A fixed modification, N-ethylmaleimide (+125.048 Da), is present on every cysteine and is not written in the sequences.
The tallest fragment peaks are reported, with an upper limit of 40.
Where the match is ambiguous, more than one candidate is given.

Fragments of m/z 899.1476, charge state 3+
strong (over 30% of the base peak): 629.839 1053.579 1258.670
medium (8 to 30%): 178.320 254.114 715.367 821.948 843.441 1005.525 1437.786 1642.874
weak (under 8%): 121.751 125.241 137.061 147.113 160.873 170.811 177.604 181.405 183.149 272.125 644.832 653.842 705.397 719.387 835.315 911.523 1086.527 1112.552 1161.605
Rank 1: KPDNFLQPLPSSLPGVTQNLSSLDK
Assignment confidence: 0.90
Alternative assignments: none
Mods: none
Precursor error: -0.7 ppm
Intensity explained: 78%
Bonds covered: 6 of 24
Neutral mass: 2694.421 Da
Explained peaks: y1 at 147.113; internal PSS-H2O at 254.114; internal PSS at 272.125; y12^2 at 629.839; b12-H2O^2 at 653.842; b13^2 at 719.387; y16^2 at 821.948; b7 at 843.441; y9 at 1005.525; b9 at 1053.579; y11 at 1161.605; y12 at 1258.670; b13 at 1437.786; y16 at 1642.874

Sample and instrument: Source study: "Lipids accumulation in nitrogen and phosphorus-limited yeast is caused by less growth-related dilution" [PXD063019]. The study's record names Yarrowia lipolytica and Rhodotorula toruloides. Sample conditions: strain: IFO0880; material: cells; method: label-free data-dependent acquisition, Orbitrap Fusion Lumos. Cleaved with trypsin. These are HCD spectra.